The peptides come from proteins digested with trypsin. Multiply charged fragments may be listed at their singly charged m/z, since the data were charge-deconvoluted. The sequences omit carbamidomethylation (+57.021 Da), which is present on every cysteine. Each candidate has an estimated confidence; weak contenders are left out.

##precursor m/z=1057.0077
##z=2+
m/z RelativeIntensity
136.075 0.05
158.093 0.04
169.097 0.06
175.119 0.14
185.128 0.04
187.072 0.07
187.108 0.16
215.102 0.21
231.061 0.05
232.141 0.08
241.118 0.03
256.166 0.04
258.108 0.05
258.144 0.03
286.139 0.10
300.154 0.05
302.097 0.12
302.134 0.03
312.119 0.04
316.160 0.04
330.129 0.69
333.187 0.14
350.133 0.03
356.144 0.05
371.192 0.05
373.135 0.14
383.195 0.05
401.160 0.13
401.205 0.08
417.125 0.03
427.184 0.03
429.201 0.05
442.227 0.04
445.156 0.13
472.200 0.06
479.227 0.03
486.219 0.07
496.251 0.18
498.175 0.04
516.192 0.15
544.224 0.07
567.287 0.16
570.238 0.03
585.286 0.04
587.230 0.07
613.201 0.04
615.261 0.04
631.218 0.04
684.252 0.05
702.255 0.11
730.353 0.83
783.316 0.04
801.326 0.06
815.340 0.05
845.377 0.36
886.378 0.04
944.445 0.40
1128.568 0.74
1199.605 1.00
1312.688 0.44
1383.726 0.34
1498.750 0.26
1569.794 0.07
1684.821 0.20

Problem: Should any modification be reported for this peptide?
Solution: No modification to report.

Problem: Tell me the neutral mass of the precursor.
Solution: Subtract 1.00728 from the m/z and multiply the result by 2: 2112.001 Da.

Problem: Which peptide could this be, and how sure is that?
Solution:
#1 VDDVDADALAALVDYAYTGR (99%)

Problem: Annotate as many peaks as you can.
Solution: 136.075 immonium Y; 158.093 y1-NH3+; 175.119 y1+; 185.128 internal-AL; 187.072 internal-DA; 187.108 a2+; 215.102 b2+; 231.061 internal-DD; 232.141 y2+; 256.166 internal-ALA; 258.108 internal-ADA; 286.139 internal-VDA; 300.154 internal-DAL; 302.097 internal-DAD; 302.134 a3+; 312.119 b3-H2O+; 316.160 y3-NH3+; 330.129 b3+; 333.187 y3+; 350.133 internal-DYA; 371.192 internal-ADAL; 373.135 internal-DADA; 401.205 a4+; 429.201 b4+; 445.156 internal-DDVD; 479.227 y4-NH3+; 496.251 y4+; 544.224 b5+; 567.287 y5+; 615.261 b6+; 730.353 y6+; 783.316 b8-H2O+; 801.326 b8+; 845.377 y7+; 944.445 y8+; 1128.568 y10+; 1199.605 y11+; 1312.688 y12+; 1383.726 y13+; 1498.750 y14+; 1569.794 y15+; 1684.821 y16+

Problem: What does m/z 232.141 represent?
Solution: Peak at m/z 232.141, assigned y2+: the last 2 residues (GR), charge 1+.

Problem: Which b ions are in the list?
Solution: b2, b3, b4, b5, b6 and b8.

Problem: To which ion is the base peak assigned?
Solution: The ion y11+ gives the peak at m/z 1199.605; it corresponds to the last 11 residues (AALVDYAYTGR), charge 1+.

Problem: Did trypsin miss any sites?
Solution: No site was missed.